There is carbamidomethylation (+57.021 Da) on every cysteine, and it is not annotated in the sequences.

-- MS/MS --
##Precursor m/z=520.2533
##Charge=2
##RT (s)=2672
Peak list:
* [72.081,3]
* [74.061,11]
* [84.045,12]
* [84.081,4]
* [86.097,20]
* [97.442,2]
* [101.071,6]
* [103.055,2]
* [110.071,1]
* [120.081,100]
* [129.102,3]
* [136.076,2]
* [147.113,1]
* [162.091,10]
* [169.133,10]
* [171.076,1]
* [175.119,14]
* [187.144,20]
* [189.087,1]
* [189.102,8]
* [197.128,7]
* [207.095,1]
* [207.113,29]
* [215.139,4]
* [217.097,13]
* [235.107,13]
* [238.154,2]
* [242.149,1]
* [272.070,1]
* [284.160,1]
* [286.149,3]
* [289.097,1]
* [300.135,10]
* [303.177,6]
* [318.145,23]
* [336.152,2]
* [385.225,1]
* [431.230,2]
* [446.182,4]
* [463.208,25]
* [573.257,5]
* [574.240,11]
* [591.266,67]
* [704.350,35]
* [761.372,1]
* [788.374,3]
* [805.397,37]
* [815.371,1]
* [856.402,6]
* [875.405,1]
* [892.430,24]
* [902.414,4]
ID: FSTIQCQR
Confidence in the match: 99%
Mods: only the fixed ones
Elemental formula: C43H70N14O14S
Mass error: +0.4 ppm
Protein match: Myosin phosphatase Rho-interacting protein (Mprip, Q5SWZ5)
Neutral mass: 1038.492 Da
Order not shown by the fragments: none
Assignments:
| m/z | ion |
|---|---|
| 74.061 | imm. T |
| 84.045 | imm. Q-NH3 |
| 86.097 | imm. L/I |
| 101.071 | imm. Q |
| 120.081 | imm. F |
| 171.076 | int(ST-H2O) |
| 175.119 | y1 |
| 187.144 | int(TI-CO) |
| 189.087 | int(ST) |
| 197.128 | int(TI-H2O) |
| 207.113 | a2 |
| 215.139 | int(TI) |
| 217.097 | b2-H2O |
| 235.107 | b2 |
| 242.149 | int(IQ) |
| 286.149 | y2-NH3 |
| 289.097 | int(QC) |
| 303.177 | y2 |
| 318.145 | b3-H2O |
| 336.152 | b3 |
| 431.230 | b4-H2O |
| 446.182 | y3-NH3 |
| 463.208 | y3 |
| 573.257 | y4-H2O |
| 574.240 | y4-NH3 |
| 591.266 | y4 |
| 704.350 | y5 |
| 788.374 | y6-NH3 |
| 805.397 | y6 |
| 875.405 | y7-NH3 |
| 892.430 | y7 |

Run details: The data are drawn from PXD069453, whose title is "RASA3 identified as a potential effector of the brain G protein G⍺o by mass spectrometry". Sample from Mus musculus. Recorded for this sample: material: whole brain lysate immunoprecipitate; treatment: anti-Gαo IP, GDP; dose: 100 µM nucleotide; extract: gel plug in-gel tryptic digest. Digestion protease: trypsin. Acquired on Q Exactive Plus.